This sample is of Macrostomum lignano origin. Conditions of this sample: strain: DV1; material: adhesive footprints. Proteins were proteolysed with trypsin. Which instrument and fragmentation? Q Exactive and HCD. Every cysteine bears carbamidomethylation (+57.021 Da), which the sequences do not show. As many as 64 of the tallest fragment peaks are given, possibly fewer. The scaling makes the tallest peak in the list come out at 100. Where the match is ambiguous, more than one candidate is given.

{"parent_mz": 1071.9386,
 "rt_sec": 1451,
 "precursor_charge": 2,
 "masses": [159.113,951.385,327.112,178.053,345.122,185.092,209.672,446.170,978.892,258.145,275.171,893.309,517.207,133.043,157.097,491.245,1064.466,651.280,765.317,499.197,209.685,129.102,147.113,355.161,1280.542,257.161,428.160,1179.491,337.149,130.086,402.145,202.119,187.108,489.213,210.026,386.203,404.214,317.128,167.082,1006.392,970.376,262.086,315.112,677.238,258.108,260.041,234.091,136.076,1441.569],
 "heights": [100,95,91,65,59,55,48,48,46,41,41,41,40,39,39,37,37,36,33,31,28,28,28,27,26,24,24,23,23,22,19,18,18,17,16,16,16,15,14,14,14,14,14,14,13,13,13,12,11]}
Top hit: SVPSCTACTDIGENCSEQK (99%)
Modified residues: only the fixed ones
Elemental formula: C82H135N25O36S3
Precursor error: -1.7 ppm
Backbone bonds with an ion: 11 of 18
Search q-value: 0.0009
Order not fixed by the main ion series: S1-V2, P3-C8, G12-E13
Fragment matches:
* 147.11 = y1
* 275.17 = y2
* 404.21 = y3
* 491.25 = y4
* 651.28 = y5
* 765.32 = y6
* 951.39 = y8
* 1064.47 = y9
* 1179.49 = y10
* 1280.54 = y11
* 978.89 = y17^2
* 187.11 = b2
* 129.10 = y1-H2O
* 130.09 = y1-NH3
* 257.16 = y2-H2O
* 258.15 = y2-NH3
* 386.20 = y3-H2O
* 970.38 = y17-NH3^2
* 159.11 = a2
* 157.10 = int. PS-CO
* 167.08 = int. PS-H2O
* 185.09 = int. PS
* 234.09 = int. CT-CO
* 258.11 = int. EQ
* 262.09 = int. CT
* 327.11 = int. PSC-H2O
* 345.12 = int. PSC
* 446.17 = int. PSCT
* 517.21 = int. PSCTA
* 677.24 = int. PSCTAC
* 133.04 = imm. C(cam)